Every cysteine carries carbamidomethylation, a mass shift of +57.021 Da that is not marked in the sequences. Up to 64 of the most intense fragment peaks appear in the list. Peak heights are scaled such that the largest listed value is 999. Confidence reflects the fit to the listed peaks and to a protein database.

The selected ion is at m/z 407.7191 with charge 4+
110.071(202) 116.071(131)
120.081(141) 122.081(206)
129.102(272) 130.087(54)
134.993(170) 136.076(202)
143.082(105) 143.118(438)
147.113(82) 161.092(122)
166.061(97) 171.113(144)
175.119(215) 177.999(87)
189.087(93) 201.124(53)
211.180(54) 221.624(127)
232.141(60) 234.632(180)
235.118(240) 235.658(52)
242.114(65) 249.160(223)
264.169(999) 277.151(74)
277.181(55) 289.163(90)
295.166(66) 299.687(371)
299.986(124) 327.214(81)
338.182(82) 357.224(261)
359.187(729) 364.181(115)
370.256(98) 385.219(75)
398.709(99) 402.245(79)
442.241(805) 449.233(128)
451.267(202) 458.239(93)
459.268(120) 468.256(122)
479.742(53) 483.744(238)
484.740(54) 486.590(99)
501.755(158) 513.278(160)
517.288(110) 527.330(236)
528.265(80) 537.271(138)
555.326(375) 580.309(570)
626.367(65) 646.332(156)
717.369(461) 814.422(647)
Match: GLRDIASTPHELYR
Confidence in the match: very strong, 99%
Modified residues: none
Elemental formula: C71H114N22O22
Precursor error: -0.3 ppm
Matched intensity: 56%
Protein match: Collagen alpha-2(VI) chain (COL6A2, P12110)
Observed mass: 1626.847 Da
Order taken from the database: G1-L2
Matched peaks:
110.071(202)(imm(H)) 116.071(131)(?)
120.081(141)(?) 122.081(206)(?)
129.102(272)(?) 130.087(54)(?)
134.993(170)(?) 136.076(202)(imm(Y))
143.082(105)(?) 143.118(438)(a2)
147.113(82)(?) 161.092(122)(internal ST-CO)
166.061(97)(?) 171.113(144)(b2)
175.119(215)(y1) 177.999(87)(?)
189.087(93)(internal ST) 201.124(53)(?)
211.180(54)(?) 221.624(127)(b4(2+))
232.141(60)(?) 234.632(180)(?)
235.118(240)(internal PH) 235.658(52)(?)
242.114(65)(?) 249.160(223)(?)
264.169(999)(?) 277.151(74)(?)
277.181(55)(?) 289.163(90)(?)
295.166(66)(?) 299.687(371)(?)
299.986(124)(?) 327.214(81)(b3)
338.182(82)(y2) 357.224(261)(?)
359.187(729)(y5(2+)) 364.181(115)(?)
370.256(98)(?) 385.219(75)(internal LRD)
398.709(99)(y6-H2O(2+)) 402.245(79)(?)
442.241(805)(b4) 449.233(128)(y7-H2O(2+))
451.267(202)(y3) 458.239(93)(y7(2+))
459.268(120)(?) 468.256(122)(?)
479.742(53)(?) 483.744(238)(?)
484.740(54)(?) 486.590(99)(y12(3+))
501.755(158)(y8(2+)) 513.278(160)(?)
517.288(110)(?) 527.330(236)(a5)
528.265(80)(y9-H2O(2+)) 537.271(138)(y9(2+))
555.326(375)(b5) 580.309(570)(y4)
626.367(65)(b6) 646.332(156)(?)
717.369(461)(y5) 814.422(647)(y6)

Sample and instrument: Organism of origin: Homo sapiens. Fragment ions were generated by HCD.